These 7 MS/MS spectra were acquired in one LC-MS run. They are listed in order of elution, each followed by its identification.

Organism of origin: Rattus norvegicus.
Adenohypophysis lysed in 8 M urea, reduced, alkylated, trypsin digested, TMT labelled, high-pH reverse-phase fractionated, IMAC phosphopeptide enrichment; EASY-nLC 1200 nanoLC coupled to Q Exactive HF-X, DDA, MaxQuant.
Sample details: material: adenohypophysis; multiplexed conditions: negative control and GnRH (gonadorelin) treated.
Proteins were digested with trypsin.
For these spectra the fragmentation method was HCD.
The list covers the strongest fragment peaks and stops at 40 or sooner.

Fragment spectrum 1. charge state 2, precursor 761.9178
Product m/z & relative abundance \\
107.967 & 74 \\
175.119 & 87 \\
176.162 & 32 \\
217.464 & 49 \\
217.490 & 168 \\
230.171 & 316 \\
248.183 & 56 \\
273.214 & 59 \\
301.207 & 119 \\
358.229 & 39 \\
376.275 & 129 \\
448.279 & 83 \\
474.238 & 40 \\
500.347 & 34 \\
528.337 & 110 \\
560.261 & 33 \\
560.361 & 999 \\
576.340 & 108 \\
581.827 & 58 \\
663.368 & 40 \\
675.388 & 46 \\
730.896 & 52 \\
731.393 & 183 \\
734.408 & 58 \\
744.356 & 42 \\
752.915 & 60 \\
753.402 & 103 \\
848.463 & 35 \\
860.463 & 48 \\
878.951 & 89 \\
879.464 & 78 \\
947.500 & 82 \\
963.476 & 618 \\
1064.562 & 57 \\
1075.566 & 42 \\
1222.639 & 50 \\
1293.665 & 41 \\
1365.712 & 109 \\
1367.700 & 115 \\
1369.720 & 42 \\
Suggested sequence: [+229.1629]-AFQSGQDPSK[+229.1629], near certain
What each peak is: intact tag at 230.17, a1 at 273.21, b1 at 301.21, y1 at 376.28, b2 at 448.28, y3 at 560.36, b3 at 576.34, b4 at 663.37, y4 at 675.39, precursor-H2O^2 at 752.92, precursor-NH3^2 at 753.40, b6 at 848.46, y6 at 860.46, y7 at 947.50, b7 at 963.48, y8 at 1075.57, y9 at 1222.64

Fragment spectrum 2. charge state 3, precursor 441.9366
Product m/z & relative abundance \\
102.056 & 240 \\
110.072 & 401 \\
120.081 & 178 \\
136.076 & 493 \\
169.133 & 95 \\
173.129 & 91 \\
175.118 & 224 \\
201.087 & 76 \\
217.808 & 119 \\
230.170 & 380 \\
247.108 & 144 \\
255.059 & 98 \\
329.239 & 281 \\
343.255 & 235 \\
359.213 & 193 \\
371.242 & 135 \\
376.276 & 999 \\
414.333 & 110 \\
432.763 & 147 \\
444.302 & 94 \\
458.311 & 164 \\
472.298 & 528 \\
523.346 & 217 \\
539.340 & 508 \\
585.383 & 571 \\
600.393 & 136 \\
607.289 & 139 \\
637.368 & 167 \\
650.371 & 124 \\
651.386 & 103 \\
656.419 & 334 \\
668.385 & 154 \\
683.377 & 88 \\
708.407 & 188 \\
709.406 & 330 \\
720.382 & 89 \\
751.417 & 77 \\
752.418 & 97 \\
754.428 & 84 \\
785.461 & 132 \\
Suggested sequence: [+229.1629]-ELLAEYK[+229.1629], near certain
What each peak is: E immonium at 102.06, Y immonium at 136.08, int(AE) at 201.09, intact tag at 230.17, b1 at 359.21, y1 at 376.28, a2 at 444.30, b2 at 472.30, y2 at 539.34, b3 at 585.38, y3-H2O at 650.37, b4 at 656.42, y3 at 668.39, b5 at 785.46

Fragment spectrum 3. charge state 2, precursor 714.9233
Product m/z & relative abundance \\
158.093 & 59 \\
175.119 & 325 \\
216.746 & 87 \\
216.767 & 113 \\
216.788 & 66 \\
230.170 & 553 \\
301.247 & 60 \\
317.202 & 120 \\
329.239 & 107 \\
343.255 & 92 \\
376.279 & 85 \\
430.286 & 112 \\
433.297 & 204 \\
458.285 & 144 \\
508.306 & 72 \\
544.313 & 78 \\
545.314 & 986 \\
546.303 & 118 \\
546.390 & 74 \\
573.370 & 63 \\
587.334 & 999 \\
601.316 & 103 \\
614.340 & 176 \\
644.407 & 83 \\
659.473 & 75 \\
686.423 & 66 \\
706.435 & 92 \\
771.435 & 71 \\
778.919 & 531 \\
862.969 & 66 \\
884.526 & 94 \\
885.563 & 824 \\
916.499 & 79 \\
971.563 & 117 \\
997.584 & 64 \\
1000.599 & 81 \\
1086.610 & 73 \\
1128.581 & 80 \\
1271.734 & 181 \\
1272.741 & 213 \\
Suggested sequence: [+229.1629]-LDTVAGGLQGLR, very likely
What each peak is: y1-NH3 at 158.09, y1 at 175.12, intact tag at 230.17, b1 at 343.26, a2 at 430.29, b2 at 458.29, y8 at 771.44, y10 at 971.56, y11 at 1086.61

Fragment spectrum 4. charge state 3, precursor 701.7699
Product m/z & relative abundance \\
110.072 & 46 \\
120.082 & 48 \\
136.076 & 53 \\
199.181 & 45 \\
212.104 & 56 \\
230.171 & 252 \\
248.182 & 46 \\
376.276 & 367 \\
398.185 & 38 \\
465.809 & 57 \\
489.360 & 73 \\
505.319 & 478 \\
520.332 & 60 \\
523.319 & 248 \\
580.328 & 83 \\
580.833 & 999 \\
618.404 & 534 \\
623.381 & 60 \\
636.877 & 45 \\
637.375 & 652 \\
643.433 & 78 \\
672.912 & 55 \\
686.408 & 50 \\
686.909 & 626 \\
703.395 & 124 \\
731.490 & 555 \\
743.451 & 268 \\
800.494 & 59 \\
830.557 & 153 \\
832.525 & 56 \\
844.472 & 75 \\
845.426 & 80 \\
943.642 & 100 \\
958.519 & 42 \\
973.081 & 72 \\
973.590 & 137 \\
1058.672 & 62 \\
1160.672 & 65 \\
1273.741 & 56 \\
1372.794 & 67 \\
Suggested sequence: [+229.1629]-K[+229.1629]LTEDDLVLLEK[+229.1629], near certain
What each peak is: intact tag at 230.17, y1 at 376.28, b4^2 at 465.81, y2 at 505.32, b5^2 at 523.32, b6^2 at 580.83, y3 at 618.40, b7^2 at 637.38, b8^2 at 686.91, y4 at 731.49, b9^2 at 743.45, y5 at 830.56, y6 at 943.64, y7 at 1058.67, b7 at 1273.74

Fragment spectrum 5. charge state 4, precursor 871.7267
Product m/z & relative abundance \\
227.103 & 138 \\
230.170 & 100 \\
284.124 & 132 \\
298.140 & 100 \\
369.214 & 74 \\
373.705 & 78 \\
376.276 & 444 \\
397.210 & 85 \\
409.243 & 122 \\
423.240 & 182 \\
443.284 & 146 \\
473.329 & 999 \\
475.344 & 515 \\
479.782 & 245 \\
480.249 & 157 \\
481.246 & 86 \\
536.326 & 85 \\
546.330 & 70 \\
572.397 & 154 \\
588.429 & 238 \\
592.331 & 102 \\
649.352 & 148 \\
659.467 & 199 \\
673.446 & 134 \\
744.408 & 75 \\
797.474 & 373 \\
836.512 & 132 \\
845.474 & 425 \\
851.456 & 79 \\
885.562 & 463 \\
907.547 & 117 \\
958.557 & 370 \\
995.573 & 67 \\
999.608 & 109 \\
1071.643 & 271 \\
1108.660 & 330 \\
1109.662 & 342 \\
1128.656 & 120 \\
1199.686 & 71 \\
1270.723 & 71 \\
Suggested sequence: [+229.1629]-SFQGPVLIGSSQGGVNIEDVAAENPEAIVK[+229.1629], very likely
What each peak is: int(PE) at 227.10, intact tag at 230.17, int(PEA) at 298.14, y1 at 376.28, y6^2 at 443.28, y2 at 475.34, y3 at 588.43, b3 at 592.33, b4 at 649.35, y4 at 659.47, b6 at 845.47, y6 at 885.56, b7 at 958.56, y7 at 999.61, b8 at 1071.64, b9 at 1128.66, y9 at 1199.69, y10 at 1270.72

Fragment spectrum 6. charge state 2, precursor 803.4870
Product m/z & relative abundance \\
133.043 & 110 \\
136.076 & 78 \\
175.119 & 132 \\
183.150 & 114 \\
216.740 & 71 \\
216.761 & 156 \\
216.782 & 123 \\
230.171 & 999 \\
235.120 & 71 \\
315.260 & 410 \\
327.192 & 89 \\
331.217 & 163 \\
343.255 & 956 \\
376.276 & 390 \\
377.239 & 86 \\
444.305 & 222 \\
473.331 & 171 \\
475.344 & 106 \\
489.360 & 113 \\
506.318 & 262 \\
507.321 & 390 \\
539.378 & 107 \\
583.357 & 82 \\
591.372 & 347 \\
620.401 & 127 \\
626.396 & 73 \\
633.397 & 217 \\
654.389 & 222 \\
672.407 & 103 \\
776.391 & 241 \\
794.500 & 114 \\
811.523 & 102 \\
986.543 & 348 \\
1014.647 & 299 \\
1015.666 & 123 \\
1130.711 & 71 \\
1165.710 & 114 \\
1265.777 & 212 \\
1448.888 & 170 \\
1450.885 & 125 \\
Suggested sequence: [+229.1629]-LSQILSDFPK[+229.1629], very likely
What each peak is: intact tag at 230.17, a1 at 315.26, b1 at 343.26, y1 at 376.28, y2 at 473.33, y3 at 620.40

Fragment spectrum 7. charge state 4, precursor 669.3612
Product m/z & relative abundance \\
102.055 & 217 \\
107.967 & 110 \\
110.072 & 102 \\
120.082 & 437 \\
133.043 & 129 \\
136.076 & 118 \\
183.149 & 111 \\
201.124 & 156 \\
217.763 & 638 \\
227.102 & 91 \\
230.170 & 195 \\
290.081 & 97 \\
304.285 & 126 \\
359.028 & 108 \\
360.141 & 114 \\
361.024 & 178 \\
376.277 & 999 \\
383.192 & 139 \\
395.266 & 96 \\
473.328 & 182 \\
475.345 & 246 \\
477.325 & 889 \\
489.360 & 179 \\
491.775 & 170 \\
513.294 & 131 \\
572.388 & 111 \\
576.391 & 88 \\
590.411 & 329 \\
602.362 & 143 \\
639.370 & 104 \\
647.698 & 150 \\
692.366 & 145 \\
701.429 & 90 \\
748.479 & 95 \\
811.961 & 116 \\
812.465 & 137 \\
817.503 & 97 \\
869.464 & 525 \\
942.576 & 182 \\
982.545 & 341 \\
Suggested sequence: [+229.1629]-VFYTELLNLC[+57.0215]EAEDSALTK[+229.1629], very likely
What each peak is: E immonium at 102.06, F immonium at 120.08, C(cam) immonium at 133.04, Y immonium at 136.08, intact tag at 230.17, int(C[+57.0215]E) at 290.08, y1 at 376.28, y2 at 477.33, y3 at 590.41, b3 at 639.37, y5 at 748.48, b5 at 869.46, b6 at 982.55